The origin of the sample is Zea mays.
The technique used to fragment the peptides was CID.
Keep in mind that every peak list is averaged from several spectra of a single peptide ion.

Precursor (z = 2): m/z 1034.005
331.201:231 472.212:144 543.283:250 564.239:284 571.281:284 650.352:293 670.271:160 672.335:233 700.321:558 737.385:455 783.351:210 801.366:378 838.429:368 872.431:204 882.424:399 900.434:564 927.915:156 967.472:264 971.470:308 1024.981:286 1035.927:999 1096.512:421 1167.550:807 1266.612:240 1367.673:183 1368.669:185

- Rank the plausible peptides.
  IVDGWETVAEETSGYVGVR (0.99)

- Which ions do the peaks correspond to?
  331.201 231 y3
472.212 144 ?
543.283 250 a5
564.239 284 ?
571.281 284 b5
650.352 293 y6
670.271 160 ?
672.335 233 a6
700.321 558 b6
737.385 455 y7
783.351 210 b7-H2O
801.366 378 b7
838.429 368 y8
872.431 204 a8
882.424 399 b8-H2O
900.434 564 b8
927.915 156 y17++
967.472 264 y9
971.470 308 b9
1024.981 286 precursor-H2O++
1035.927 999 ?
1096.512 421 y10
1167.550 807 y11
1266.612 240 y12
1367.673 183 y13
1368.669 185 y13 M+1

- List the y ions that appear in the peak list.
  y3, y6, y7, y8, y9, y10, y11, y12, y13 and y17.

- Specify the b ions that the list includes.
  b5, b6, b7, b8 and b9.